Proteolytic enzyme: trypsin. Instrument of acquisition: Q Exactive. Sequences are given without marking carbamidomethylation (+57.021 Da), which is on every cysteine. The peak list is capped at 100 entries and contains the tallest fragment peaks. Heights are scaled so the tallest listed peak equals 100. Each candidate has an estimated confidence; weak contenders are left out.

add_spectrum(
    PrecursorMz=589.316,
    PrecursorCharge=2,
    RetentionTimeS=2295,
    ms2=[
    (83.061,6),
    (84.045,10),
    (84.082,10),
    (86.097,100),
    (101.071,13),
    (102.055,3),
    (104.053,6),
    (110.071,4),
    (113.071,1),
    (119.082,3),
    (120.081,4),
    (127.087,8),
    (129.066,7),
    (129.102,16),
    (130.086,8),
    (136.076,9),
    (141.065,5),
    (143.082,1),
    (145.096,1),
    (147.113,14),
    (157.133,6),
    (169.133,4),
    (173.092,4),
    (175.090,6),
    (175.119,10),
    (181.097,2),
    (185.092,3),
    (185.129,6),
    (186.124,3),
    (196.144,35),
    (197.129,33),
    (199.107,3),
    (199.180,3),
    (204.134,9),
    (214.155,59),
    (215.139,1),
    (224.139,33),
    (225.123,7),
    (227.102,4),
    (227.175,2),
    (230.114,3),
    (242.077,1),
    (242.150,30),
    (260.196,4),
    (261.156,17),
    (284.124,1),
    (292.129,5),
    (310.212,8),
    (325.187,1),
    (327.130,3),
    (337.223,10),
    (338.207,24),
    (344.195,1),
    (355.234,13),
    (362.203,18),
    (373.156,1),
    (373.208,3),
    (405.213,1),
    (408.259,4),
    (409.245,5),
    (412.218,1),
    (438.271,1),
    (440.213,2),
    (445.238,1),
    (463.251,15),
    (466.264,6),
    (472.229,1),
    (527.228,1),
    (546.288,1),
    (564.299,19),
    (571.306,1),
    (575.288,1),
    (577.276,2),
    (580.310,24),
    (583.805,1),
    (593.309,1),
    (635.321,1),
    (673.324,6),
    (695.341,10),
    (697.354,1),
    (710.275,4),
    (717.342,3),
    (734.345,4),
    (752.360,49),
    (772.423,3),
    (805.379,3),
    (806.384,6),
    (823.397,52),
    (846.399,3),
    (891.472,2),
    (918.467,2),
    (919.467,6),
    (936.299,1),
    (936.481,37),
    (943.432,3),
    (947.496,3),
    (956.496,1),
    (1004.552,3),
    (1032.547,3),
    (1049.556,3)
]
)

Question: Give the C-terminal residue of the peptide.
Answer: Residue: lysine (K).

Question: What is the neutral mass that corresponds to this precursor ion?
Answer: Neutral mass = 2 × (m/z − 1.00728) = 1176.617 Da.

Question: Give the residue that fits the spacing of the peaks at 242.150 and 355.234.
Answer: Between the peaks lies a gap of 113.084, matching leucine or isoleucine (L/I), for which the residue mass is 113.084.

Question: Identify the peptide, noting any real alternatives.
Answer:
#1 QLLAGMTTTGGK - 99%

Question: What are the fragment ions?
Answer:
147.113 y1
204.134 y2
261.156 y3
362.203 y4
463.251 y5
564.299 y6
695.341 y7
752.360 y8
823.397 y9
936.481 y10
1049.556 y11
242.150 b2
355.234 b3
129.102 y1-H2O
130.086 y1-NH3
186.124 y2-H2O
344.195 y4-H2O
445.238 y5-H2O
546.288 y6-H2O
734.345 y8-H2O
805.379 y9-H2O
918.467 y10-H2O
1032.547 y11-NH3
224.139 b2-H2O
225.123 b2-NH3
337.223 b3-H2O
338.207 b3-NH3
408.259 b4-H2O
409.245 b4-NH3
466.264 b5-NH3
101.071 a1
214.155 a2
580.310 prec-H2O++
129.066 internal AG
157.133 internal LA-CO
185.129 internal LA
199.180 internal LL-CO
227.175 internal LL
84.045 imm(Q-NH3)
84.082 imm(K-NH3)
86.097 imm(L/I)
104.053 imm(M)

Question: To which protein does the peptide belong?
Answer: Uncharacterized protein (MXAN_1522, Q1DC49), residues 99 to 110.

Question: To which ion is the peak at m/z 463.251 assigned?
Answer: m/z 463.251 is y5: the last 5 residues (TTGGK), charge 1+.

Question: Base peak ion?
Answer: m/z: 86.097 | Ion: imm(L/I) | Description: the immonium ion of leucine or isoleucine

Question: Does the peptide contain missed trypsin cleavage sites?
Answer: No missed sites.